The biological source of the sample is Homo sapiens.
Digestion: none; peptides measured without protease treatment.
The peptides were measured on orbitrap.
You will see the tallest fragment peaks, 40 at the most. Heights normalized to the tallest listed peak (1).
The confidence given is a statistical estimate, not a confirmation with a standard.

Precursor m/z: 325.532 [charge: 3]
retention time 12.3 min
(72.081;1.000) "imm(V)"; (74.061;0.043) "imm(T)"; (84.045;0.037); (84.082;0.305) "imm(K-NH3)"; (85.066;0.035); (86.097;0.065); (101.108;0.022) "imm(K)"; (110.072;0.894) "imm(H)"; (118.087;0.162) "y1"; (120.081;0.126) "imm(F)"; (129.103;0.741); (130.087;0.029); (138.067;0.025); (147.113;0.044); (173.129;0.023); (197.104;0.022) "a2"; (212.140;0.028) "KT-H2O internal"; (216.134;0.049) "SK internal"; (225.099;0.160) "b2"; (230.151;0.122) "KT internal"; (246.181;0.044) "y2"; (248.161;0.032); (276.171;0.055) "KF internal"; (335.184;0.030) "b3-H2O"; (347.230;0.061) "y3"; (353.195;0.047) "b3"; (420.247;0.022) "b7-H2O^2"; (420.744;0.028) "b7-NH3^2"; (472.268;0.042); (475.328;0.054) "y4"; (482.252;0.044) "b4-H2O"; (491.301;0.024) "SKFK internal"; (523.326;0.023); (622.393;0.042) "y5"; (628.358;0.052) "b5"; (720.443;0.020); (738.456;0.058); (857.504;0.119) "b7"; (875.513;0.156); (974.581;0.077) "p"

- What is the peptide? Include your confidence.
  HSKFKTKV
Match probability: 99%
Runners-up: none